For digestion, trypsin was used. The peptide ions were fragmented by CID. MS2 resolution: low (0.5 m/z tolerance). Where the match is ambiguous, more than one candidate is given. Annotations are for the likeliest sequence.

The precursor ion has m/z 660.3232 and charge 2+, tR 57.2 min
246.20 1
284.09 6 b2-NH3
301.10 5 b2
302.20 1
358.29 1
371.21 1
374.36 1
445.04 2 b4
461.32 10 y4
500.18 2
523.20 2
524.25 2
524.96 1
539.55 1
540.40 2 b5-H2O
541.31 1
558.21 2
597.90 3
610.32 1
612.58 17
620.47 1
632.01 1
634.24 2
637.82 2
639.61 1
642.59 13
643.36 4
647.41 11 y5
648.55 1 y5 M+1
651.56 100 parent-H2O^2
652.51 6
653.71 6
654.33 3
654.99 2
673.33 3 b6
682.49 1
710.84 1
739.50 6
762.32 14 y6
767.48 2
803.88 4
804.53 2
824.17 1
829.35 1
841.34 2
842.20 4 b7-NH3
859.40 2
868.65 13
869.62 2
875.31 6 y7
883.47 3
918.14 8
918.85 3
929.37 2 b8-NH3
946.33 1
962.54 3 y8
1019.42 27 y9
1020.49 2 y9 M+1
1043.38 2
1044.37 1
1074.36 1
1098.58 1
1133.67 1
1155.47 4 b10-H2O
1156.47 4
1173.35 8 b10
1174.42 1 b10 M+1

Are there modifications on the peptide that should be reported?
Negative.

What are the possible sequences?
WNGSIDWSQVK
Conf.: 0.99
Other possibilities: nothing close

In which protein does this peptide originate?
Ig-like domain (Group 2) (SAMN02745229_02748, A0A1M5ZVN4, Butyrivibrio fibrisolvens), residues 1001 to 1011.